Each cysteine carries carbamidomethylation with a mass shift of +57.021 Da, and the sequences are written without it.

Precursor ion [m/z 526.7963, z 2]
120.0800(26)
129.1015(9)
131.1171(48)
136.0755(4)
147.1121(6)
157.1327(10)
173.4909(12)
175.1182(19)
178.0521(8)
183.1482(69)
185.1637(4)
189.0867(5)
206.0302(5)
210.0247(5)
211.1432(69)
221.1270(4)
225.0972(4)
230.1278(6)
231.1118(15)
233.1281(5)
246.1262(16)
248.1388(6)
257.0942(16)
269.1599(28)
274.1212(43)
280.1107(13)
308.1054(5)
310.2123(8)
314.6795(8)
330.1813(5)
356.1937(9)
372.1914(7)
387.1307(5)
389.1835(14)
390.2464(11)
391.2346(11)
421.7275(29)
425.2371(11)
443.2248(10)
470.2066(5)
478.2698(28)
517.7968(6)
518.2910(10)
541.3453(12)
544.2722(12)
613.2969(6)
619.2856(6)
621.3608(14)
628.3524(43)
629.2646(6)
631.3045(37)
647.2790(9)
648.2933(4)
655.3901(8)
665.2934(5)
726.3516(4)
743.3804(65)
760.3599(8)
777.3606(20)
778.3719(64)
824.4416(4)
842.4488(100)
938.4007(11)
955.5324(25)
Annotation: 175.12 = y1+ +R; 390.25 = y3+ +SK; 628.35 = y5+ +TH; 314.68 = y5++; 743.38 = y6+ +D; 372.19 = y6++; 842.45 = y7+ +V; 421.73 = y7++; 955.53 = y8+ +L; 478.27 = y8++; 211.14 = b2+ +PL; 310.21 = b3+ +V; 425.24 = b4+ +D; 726.35 = y6-NH3+; 824.44 = y7-H2O+; 183.15 = a2+; 225.10 = internal HS
Top hit: PLVDTHSKR
Probability correct: 0.99
PTMs: none
Molecular formula: C45H77N15O14
Mass error: +0.6 ppm
Backbone bonds with an ion: 6 of 8
Protein: Vimentin (Vim, P20152)
Protein's organism: Mus musculus
Observed mass: 1051.578 Da
Cleavage: one end was not made by the enzyme

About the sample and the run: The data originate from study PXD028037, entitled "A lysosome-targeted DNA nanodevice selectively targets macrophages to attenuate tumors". The sample derives from Mus musculus. enzyme=trypsin. Spectra from Orbitrap Fusion Lumos, fragmentation method HCD.